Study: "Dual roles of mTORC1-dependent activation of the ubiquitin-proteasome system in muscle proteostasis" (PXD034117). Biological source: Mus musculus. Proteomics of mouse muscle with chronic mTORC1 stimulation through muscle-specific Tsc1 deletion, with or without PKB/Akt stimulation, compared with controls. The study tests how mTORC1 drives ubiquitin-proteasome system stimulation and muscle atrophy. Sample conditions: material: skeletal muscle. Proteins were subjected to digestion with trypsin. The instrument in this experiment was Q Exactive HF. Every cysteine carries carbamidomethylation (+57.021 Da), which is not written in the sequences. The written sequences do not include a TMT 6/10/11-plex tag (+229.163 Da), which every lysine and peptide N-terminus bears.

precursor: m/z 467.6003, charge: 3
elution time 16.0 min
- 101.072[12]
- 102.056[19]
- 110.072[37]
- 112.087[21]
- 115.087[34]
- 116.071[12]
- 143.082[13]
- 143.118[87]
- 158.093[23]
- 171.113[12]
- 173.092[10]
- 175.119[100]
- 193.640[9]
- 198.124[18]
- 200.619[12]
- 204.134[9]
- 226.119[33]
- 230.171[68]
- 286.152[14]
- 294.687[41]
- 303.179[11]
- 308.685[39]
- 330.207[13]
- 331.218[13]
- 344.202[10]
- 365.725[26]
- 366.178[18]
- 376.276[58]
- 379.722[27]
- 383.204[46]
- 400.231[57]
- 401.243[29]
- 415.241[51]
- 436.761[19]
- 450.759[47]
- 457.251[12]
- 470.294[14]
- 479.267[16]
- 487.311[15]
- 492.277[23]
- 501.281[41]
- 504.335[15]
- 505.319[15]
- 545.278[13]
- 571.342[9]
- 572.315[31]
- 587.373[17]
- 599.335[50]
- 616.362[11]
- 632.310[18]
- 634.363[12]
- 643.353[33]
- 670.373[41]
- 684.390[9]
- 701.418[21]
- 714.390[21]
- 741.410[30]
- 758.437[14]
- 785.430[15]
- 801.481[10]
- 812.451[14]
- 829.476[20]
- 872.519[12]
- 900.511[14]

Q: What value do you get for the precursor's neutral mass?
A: The neutral mass is 1399.779 Da, from (m/z − 1.00728) × 3.

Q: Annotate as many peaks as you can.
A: 175.119 = y_1 +R, 303.179 = y_2 +Q, 400.231 = y_3 +P, 200.619 = y_3^2, 501.281 = y_4 +T, 572.315 = y_5 +A, 643.353 = y_6 +A, 714.390 = y_7 +A, 785.430 = y_8 +A, 193.640 = b_1^2 +R, 616.362 = b_3 +TE, 308.685 = b_3^2, 344.202 = b_4^2 +A, 758.437 = b_5 +A, 379.722 = b_5^2, 829.476 = b_6 +A, 415.241 = b_6^2, 900.511 = b_7 +A, 450.759 = b_7^2, 158.093 = y_1-NH3, 286.152 = y_2-NH3, 383.204 = y_3-NH3, 470.294 = b_2-NH3, 599.335 = b_3-NH3, 670.373 = b_4-NH3, 741.410 = b_5-NH3, 812.451 = b_6-NH3, 492.277 = b_8-H2O^2, 801.481 = a_6, 872.519 = a_7, 115.087 = int(AA-CO), 143.082 = int(AA), 173.092 = int(AT), 198.124 = int(PQ-CO), 226.119 = int(PQ), 101.072 = imm Q, 102.056 = imm E, 112.087 = imm R-NH3, 230.171 = cleaved tag

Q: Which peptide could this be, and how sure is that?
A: RTEAAAATPQR (secure, 99%)

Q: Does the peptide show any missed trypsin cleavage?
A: Count: 1. Location: after R1.

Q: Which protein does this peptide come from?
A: BAG family molecular chaperone regulator 3 (Bag3, Q9JLV1), residues 125 to 135.